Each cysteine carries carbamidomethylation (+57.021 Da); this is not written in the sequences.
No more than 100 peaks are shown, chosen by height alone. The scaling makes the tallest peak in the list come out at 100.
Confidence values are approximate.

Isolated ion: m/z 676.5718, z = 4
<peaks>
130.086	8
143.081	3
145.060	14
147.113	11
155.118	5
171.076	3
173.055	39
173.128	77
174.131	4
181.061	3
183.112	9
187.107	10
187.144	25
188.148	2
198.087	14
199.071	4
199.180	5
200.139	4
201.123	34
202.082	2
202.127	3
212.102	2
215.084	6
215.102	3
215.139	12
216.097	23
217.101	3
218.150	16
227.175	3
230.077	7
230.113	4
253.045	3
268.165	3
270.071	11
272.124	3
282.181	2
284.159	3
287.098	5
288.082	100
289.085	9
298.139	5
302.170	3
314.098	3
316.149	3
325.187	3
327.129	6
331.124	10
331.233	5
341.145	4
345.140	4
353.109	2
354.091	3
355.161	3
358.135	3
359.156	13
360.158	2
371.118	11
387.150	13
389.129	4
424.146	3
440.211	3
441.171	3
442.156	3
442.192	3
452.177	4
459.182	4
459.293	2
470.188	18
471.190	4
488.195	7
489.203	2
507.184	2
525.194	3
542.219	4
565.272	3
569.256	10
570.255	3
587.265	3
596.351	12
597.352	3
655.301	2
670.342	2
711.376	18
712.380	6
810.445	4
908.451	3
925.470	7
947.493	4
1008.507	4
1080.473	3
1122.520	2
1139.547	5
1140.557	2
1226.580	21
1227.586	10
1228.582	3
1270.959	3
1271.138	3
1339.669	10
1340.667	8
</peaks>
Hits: unassigned
Neutral mass: 2702.258 Da

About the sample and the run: The sample was taken from Homo sapiens. Enzyme used for proteolysis: trypsin. Setup: Q Exactive HF, HCD.